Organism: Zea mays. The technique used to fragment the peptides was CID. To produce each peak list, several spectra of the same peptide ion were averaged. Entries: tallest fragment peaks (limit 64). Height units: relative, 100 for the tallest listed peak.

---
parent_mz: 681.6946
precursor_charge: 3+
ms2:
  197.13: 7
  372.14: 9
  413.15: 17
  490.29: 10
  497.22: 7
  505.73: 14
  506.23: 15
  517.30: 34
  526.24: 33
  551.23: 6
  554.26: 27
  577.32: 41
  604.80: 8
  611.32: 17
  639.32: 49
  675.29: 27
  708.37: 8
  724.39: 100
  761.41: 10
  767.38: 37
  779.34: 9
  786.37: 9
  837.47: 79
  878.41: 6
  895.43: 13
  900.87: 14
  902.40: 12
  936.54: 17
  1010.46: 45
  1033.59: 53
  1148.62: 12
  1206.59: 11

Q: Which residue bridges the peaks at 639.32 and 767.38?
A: Measured gap 128.06 versus residue mass 128.06: a match to glutamine (Q).

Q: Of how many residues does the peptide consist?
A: 18 residues long.

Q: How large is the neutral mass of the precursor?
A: Mass (neutral) 2042.062 Da, computed as (m/z − 1.00728) × 3.

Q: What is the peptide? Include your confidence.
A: SHMGLIQQDPVIFSTTIR
Confidence: 99%

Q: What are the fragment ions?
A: 197.13 (internal-PV) | 372.14 (internal-QQD) | 413.15 (b4) | 490.29 (y4) | 497.22 (b9-NH3 2+) | 505.73 (b9 2+) | 506.23 (b9 2+ M+1) | 517.30 (y9 2+) | 526.24 (b5) | 554.26 (b10 2+) | 577.32 (y5) | 611.32 (a6) | 639.32 (b6) | 724.39 (y6) | 767.38 (b7) | 837.47 (y7) | 895.43 (b8) | 936.54 (y8) | 1010.46 (b9) | 1033.59 (y9) | 1148.62 (y10) | 1206.59 (b11)

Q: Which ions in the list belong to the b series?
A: b4, b5, b6, b7, b8, b9, b10 and b11.